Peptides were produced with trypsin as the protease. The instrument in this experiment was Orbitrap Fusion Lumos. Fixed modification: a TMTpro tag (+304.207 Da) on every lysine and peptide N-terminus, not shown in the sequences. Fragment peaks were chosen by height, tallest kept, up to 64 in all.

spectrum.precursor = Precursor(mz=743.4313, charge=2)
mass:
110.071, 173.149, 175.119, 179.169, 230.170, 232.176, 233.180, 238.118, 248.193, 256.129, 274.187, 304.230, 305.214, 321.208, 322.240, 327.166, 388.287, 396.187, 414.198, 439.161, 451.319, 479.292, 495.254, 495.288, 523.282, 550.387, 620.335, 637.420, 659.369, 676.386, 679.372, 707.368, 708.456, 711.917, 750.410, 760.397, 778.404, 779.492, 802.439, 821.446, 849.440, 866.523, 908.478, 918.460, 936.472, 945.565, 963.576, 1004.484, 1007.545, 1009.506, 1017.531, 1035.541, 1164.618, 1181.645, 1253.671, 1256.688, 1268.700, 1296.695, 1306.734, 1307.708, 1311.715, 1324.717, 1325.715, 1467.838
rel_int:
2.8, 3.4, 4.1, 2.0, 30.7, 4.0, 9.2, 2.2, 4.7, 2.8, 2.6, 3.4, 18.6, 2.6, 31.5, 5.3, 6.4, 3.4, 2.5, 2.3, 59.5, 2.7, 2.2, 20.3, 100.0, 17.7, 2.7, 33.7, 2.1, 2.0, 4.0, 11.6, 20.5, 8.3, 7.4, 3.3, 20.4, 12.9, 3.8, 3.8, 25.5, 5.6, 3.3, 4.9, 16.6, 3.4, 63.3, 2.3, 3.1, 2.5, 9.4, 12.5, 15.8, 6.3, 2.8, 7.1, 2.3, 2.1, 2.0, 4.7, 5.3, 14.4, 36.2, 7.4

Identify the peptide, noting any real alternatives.
W(diox)PSAASVK
Estimated probability: 0.90

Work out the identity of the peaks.
238.118: int. PSA-H2O
256.129: int. PSA
305.214: cleaved tag
327.166: int. PSAA
414.198: int. PSAAS
451.319: y1+
495.288: a1+
523.282: b1+
550.387: y2+
620.335: b2+
637.420: y3+
679.372: a3+
707.368: b3+
708.456: y4+
750.410: a4+
760.397: b4-H2O+
778.404: b4+
779.492: y5+
821.446: a5+
849.440: b5+
866.523: y6+
908.478: a6+
918.460: b6-H2O+
936.472: b6+
945.565: y7-H2O+
963.576: y7+
1007.545: a7+
1017.531: b7-H2O+
1035.541: b7+